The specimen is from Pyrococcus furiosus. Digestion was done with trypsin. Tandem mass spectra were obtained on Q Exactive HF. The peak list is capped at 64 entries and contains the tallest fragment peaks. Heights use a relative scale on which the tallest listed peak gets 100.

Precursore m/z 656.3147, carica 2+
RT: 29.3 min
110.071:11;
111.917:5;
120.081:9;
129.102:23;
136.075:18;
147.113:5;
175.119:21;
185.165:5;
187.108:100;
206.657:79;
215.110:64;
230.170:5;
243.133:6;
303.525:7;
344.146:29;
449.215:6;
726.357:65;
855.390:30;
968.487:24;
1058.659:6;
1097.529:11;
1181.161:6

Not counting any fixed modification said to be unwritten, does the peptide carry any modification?
Negative.

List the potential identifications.
DVEIEPYYQR
Certainty: 0.99

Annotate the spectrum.
136.075 [immonium Y], 175.119 [y1], 187.108 [a2], 243.133 [int(EI)], 344.146 [b3], 449.215 [y3-NH3], 726.357 [y5], 968.487 [y7], 1097.529 [y8]

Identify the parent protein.
CBS domain-containing protein (PFDSM3638_09190, A0A5C0XRM8), residues 125 to 134.